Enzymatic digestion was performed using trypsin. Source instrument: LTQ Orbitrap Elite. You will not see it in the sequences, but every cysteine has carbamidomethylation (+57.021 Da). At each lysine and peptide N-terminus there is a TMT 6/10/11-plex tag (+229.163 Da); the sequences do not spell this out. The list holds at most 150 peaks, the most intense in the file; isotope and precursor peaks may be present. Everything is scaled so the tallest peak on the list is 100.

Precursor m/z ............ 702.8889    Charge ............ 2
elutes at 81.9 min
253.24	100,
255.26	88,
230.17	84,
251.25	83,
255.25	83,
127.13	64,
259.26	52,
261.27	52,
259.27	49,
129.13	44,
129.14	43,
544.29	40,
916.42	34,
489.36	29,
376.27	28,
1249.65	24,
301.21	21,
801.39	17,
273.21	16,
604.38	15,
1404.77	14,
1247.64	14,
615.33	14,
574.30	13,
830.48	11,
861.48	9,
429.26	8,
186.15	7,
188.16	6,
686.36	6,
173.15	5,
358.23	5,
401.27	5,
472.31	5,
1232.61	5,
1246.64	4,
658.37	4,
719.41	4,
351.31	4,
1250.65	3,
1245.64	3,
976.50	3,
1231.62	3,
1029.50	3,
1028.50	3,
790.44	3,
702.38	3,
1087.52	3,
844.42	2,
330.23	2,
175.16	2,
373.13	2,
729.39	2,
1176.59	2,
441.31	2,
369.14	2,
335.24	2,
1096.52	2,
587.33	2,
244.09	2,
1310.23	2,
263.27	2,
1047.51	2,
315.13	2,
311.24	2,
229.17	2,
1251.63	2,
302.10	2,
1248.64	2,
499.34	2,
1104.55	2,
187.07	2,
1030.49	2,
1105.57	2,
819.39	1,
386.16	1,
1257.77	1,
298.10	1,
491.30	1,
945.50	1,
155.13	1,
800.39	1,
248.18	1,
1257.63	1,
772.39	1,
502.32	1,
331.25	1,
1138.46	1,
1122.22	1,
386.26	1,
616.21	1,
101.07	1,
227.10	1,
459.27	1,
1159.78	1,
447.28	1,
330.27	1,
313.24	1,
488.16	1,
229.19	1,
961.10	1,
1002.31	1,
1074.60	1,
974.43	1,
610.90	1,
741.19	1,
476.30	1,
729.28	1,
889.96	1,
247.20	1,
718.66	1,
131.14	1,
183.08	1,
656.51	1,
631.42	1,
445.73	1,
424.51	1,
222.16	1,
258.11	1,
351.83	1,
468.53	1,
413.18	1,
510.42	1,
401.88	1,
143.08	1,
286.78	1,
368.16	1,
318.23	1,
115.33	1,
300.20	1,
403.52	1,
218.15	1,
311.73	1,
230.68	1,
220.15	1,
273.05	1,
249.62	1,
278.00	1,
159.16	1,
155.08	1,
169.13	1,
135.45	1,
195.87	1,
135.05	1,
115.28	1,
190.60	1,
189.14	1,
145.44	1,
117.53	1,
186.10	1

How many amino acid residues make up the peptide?
9 residues long.

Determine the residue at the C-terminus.
K, lysine.

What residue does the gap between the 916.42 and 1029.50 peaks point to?
Peak-to-peak difference 113.08; matches leucine or isoleucine (L/I), residue mass 113.08.

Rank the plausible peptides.
AQDAADDIK
Chance of being right: 99%

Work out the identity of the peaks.
376.27: y1; 489.36: y2; 604.38: y3; 719.41: y4; 790.44: y5; 861.48: y6; 301.21: b1; 429.26: b2; 544.29: b3; 615.33: b4; 686.36: b5; 801.39: b6; 916.42: b7; 1029.50: b8; 273.21: a1; 401.27: a2; 587.33: a4; 658.37: a5; 1404.77: p; 258.11: DAA internal; 302.10: ADD internal; 315.13: QDA internal; 373.13: DAAD internal; 386.16: QDAA internal; 101.07: Imm-Q; 230.17: intact tag; 127.13: reporter; 129.13: reporter; 129.14: reporter; 131.14: reporter